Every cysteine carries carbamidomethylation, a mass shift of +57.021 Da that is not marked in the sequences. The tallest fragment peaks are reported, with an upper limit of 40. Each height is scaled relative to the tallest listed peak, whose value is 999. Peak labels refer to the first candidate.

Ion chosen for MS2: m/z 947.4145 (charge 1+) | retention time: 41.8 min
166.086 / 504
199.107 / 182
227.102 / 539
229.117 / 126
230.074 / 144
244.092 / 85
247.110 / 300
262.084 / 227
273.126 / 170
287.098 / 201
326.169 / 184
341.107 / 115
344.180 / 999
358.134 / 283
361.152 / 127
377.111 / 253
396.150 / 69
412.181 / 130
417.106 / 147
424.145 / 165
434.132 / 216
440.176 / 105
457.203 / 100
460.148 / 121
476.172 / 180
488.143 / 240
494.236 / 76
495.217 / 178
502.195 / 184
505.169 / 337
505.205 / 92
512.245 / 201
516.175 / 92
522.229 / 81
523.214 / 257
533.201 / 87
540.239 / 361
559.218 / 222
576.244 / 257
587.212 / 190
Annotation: y2-H2O (229.12); int(DGA) (244.09); b2 (247.11); int(NDG) (287.10); y3-H2O (326.17); y3 (344.18); int(NDGA) (358.13); b3 (361.15); int(M[+15.9949]ND) (377.11); b4-CH4SO (412.18); int(M[+15.9949]NDG) (434.13); a5 (505.21); b5-NH3 (516.18); b5 (533.20); b6-CH4SO (540.24); b6-NH3 (587.21)
First choice: VM[+15.9949]NDGAPEV
Match confidence: very high
Mods: oxidation on M2
Molecular formula: C38H62N10O16S
Theoretical neutral mass: 946.4066 Da
Precursor mass error: +0.7 ppm
Explained intensity: 44%
From protein: Phosphatidylinositol 3,4,5-trisphosphate-dependent Rac exchanger 1 protein (PREX1, Q8TCU6)
Location: 759-767
Stretches of unproven order: V1-M2, D4-G5, P7-V9

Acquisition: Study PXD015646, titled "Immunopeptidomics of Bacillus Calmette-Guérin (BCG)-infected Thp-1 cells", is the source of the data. No protease was added before measurement. MS instrument: Orbitrap Fusion Lumos.